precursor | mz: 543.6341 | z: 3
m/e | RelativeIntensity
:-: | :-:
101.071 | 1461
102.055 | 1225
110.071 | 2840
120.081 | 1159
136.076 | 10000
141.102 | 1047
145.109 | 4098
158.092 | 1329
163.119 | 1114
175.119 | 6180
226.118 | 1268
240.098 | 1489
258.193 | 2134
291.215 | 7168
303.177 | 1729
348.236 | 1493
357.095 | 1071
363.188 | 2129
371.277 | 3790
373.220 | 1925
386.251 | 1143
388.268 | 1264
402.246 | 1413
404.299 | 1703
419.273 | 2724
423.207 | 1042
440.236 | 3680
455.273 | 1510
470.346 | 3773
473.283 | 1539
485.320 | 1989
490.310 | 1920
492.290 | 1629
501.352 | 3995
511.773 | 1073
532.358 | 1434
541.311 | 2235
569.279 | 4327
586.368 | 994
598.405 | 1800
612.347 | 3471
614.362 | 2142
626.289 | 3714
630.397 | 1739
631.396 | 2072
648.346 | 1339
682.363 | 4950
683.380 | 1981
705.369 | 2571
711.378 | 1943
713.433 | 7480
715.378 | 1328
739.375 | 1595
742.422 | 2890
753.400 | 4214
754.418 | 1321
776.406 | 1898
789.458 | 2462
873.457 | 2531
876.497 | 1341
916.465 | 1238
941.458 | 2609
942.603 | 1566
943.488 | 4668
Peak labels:
175.119	y1 +R
303.177	y2 +Q
440.236	y3 +H
569.279	y4 +E
682.363	y5 +L
753.400	y6 +A
916.465	y7 +Y
258.193	b1 +(itraq4)-L
371.277	b2 +I
470.346	b3 +V
598.405	b4 +Q
713.433	b5 +D
876.497	b6 +Y
158.092	y1-NH3
423.207	y3-NH3
101.071	immonium Q
102.055	immonium E
110.071	immonium H
136.076	immonium Y
145.109	whole tag
Proposed peptide: (itraq4)-LIVQDYALEHQR
Reliability: firm, 99%
Mods: an iTRAQ 4-plex tag on the N-terminus
Elemental formula: C70[13C]3H117N20[15N]O21
Bond coverage: 11 of 11
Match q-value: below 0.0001
From protein: Hydrocephalus-inducing protein (Hydin, Q80W93)
Protein positions: 1599-1610
Neutral mass: 1627.880 Da

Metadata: Sample organism: Mus musculus. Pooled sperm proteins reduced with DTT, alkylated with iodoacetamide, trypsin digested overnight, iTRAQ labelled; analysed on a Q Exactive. The sample: material: sperm; itraq mix: Cmtm4 knockout and wild type. Protease for the digest: trypsin. MS instrument: Q Exactive.